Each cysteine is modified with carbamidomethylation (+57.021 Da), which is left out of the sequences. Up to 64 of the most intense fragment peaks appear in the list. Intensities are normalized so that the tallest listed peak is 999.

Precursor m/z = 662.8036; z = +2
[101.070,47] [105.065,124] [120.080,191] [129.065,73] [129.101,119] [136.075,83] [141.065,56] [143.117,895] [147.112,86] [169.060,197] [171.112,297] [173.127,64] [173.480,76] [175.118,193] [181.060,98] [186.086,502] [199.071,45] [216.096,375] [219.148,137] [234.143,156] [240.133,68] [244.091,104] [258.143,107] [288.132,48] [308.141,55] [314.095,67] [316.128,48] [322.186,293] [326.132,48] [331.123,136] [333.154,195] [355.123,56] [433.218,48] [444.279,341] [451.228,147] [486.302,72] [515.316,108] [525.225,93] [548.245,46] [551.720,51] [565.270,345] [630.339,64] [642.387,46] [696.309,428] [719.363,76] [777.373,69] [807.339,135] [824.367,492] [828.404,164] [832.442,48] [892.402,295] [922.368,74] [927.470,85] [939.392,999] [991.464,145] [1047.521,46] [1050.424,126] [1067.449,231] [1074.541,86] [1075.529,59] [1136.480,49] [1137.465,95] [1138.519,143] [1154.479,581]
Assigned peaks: 175.12 is y1, 322.19 is y2, 451.23 is y3, 565.27 is y4, 696.31 is y5, 824.37 is y6, 939.39 is y7, 1067.45 is y8, 1154.48 is y9, 171.11 is b2, 258.14 is b3, 433.22 is y3-H2O, 548.25 is y4-NH3, 807.34 is y6-NH3, 922.37 is y7-NH3, 1050.42 is y8-NH3, 525.23 is y8-H2O++, 1136.48 is y9-H2O, 1137.47 is y9-NH3, 240.13 is b3-H2O, 143.12 is a2, 216.10 is int(SQ), 244.09 is int(QD), 331.12 is int(SQD), 101.07 is imm(Q), 120.08 is imm(F)
Rank 1: GISQDQMNEFR (99%)
Theoretical neutral mass: 1323.5877 Da; Backbone bonds with an ion: 9 of 10; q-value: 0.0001; Source protein: Alpha-actinin-1 (H4Q32_009431, A0ABQ8M520); Taxon: Labeo rohita; Measured neutral mass: 1323.593 Da; Residues the ladder does not order: G1-I2
Probable co-eluting peptide: GQFVDM[Oxidation]DAPLSK (2+), giving 147.11 is y1, 186.09 is b2, 234.14 is y2, 333.15 is b3, 444.28 is y4, 515.32 is y5, 630.34 is y6, 777.37 is y7, 892.40 is y8, 991.46 is y9

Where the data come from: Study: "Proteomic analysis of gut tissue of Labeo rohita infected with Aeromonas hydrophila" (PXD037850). Organism: Labeo rohita. The sample: material: intestine tissue; treatment: vehicle (PBS injection); time: 48 hours post infection. The digest was prepared with trypsin. Instrument used: Orbitrap Fusion. Fragmentation used: HCD.